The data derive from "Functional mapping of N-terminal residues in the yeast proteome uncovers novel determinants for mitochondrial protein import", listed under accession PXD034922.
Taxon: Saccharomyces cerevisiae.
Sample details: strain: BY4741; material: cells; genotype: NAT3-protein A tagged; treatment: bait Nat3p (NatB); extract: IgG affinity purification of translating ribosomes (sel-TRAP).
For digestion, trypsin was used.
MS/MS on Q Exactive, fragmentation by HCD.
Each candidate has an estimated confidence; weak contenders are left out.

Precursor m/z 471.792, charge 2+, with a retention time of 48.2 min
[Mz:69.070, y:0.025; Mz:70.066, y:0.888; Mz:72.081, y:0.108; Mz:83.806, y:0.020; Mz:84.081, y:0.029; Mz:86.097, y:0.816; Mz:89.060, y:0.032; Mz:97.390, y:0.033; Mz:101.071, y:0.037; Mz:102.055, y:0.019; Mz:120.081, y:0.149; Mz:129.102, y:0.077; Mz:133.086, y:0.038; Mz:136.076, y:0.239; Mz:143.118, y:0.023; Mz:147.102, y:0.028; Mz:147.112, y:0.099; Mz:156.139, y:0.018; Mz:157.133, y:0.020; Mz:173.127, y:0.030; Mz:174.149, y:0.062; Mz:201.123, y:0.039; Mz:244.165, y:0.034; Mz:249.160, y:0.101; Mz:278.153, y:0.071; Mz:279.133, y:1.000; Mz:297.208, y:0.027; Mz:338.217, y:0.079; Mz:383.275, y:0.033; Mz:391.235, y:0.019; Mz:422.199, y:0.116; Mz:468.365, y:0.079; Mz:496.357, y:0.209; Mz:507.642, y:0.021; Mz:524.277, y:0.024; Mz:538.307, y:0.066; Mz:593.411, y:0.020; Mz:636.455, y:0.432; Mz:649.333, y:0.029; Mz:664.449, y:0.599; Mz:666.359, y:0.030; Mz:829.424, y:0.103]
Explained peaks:
y(2): 279.133
b(3): 383.275
b(4): 496.357
b(5): 593.411
b(5)++: 297.208
b(6): 664.449
a(4): 468.365
a(6): 636.455
P immonium: 70.066
L/I immonium: 86.097
Y immonium: 136.076
Ranking:
1. RIIIPAPY (prob. 80%)
Neutral mass: 941.569 Da